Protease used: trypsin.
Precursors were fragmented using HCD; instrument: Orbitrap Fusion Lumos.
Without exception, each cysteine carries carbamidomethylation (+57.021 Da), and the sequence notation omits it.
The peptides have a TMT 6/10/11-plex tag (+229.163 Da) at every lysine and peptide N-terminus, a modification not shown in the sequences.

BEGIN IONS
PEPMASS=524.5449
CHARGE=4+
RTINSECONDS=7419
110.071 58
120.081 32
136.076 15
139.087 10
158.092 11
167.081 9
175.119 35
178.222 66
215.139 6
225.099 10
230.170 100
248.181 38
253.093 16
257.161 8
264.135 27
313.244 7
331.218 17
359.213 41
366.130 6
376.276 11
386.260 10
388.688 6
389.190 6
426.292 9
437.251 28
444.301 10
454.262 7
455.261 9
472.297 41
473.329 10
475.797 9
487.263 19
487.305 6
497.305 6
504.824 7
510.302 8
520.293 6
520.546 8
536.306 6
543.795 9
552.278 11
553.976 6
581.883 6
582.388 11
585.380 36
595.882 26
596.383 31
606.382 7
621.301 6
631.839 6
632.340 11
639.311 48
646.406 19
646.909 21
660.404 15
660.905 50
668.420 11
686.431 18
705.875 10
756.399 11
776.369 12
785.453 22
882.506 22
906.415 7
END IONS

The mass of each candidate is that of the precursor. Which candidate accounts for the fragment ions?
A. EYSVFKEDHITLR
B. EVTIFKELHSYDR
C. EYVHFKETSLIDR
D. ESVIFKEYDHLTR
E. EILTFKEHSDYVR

Pick E, EILTFKEHSDYVR.

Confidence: 0.99
Peak annotations: intact tag = 230.170, imm(H) = 110.071, y5 = 639.311, b2 = 472.297, b1 = 359.213, b3 = 585.380, y1 = 175.119, imm(F) = 120.081, b6^2+i = 596.383, y3 = 437.251, b6^2 = 595.882, b4 = 686.431, a1 = 331.218, b7^2 = 660.404, imm(Y) = 136.076, y6 = 776.369, y1-NH3 = 158.092, y4 = 552.278, b4-H2O = 668.420, a2 = 444.301, internal-HS = 225.099, prec-NH3^4+i = 520.546, y2-NH3 = 257.161, internal-TFK = 606.382, internal-SDY = 366.130, internal-KE = 487.305, y8^2 = 631.839, y6^2 = 388.688, prec-NH3^4 = 520.293, internal-LT = 215.139, y5-H2O = 621.301